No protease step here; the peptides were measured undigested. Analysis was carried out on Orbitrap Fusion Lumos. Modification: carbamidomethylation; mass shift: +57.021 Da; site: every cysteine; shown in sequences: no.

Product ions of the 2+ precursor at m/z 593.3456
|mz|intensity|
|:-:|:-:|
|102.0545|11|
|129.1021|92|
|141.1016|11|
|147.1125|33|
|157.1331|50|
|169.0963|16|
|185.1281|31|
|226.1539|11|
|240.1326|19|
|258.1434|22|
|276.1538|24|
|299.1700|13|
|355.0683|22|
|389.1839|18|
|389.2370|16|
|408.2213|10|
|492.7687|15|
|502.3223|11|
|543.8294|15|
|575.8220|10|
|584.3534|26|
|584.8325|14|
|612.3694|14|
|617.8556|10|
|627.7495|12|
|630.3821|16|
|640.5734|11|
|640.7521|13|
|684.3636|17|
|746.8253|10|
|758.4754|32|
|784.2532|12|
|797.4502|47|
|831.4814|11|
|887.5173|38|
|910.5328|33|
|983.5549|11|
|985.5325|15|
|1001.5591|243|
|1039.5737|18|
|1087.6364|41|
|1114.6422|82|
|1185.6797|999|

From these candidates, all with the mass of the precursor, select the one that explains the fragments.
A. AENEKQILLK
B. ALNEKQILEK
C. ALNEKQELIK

Answer: B
Matched b and y ions by option: 3 for A, 15 for B and 11 for C.

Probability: 0.99
Annotation: y(1) 147.11 | y(2) 276.15 | y(3) 389.24 | y(4) 502.32 | y(5) 630.38 | y(6) 758.48 | y(7) 887.52 | y(8) 1001.56 | y(9) 1114.64 | b(2) 185.13 | b(3) 299.17 | b(6) 684.36 | b(7) 797.45 | b(8) 910.53 | b(9) 1039.57 | y(1)-H2O 129.10 | y(2)-H2O 258.14 | y(5)-H2O 612.37 | y(8)-H2O 983.55 | y(8)-NH3 2+ 492.77 | a(2) 157.13 | p-NH3 2+ 584.83 | p 1185.68 | immonium E 102.05